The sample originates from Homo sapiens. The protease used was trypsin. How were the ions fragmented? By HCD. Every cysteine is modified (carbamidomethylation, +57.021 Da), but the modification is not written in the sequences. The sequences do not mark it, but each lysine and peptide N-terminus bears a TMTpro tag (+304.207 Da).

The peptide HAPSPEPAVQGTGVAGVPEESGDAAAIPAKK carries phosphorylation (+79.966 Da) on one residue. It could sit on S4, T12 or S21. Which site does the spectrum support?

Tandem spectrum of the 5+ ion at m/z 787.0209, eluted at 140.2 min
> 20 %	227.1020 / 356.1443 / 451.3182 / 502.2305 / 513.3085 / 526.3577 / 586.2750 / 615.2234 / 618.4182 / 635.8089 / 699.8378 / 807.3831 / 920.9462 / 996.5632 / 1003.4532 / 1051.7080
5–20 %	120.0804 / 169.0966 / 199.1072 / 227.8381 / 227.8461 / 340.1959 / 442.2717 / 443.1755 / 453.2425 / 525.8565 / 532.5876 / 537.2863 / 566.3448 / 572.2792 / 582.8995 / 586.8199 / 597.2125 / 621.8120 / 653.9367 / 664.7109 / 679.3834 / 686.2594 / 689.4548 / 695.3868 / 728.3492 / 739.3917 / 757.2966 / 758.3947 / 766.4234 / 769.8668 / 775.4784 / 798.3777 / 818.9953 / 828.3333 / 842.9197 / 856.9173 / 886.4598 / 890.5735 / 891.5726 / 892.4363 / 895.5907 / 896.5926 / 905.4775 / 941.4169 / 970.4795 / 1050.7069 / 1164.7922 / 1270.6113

There is a fit between b6++ at 502.2305, b8++ at 586.2750 and b9++ at 635.8089 and S4, and none between b6++ at 502.2305, b8++ at 586.2750 and b9++ at 635.8089 and T12. b8++ at 586.2750, b9++ at 635.8089 and y14++ at 996.5632 can be matched with the modification on S4, but not with it on S21. The peptide is HAPS(+79.97)PEPAVQGTGVAGVPEESGDAAAIPAKK; the site is S4.

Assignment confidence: 99%
Explained peaks:
y1+	451.32
y4+	1051.71
y4++	526.36
y5+	1164.79
y5++	582.90
y6++	618.42
y7++	653.94
y8++	689.45
y10++	775.48
y11++	819.00
y14++	996.56
y14+++	664.71
b1+	442.27
b2+	513.31
b6+	1003.45
b6++	502.23
b8++	586.28
b9+	1270.61
b9++	635.81
b10++	699.84
b11++	728.35
b13++	807.38
b14++	856.92
b15++	892.44
b16++	920.95
b17++	970.48
b4-H3PO4+	679.38
b4-H3PO4++	340.20
b6-H3PO4+	905.48
b6-H3PO4++	453.24
b8-H3PO4++	537.29
b9-H3PO4++	586.82
b12-H2O++	769.87
b13-H3PO4++	758.39
b13-H2O++	798.38
AP internal	169.10
PE-CO internal	199.11
PE internal	227.10
PEE internal	356.14
PEES internal	443.18
PEESGD internal	615.22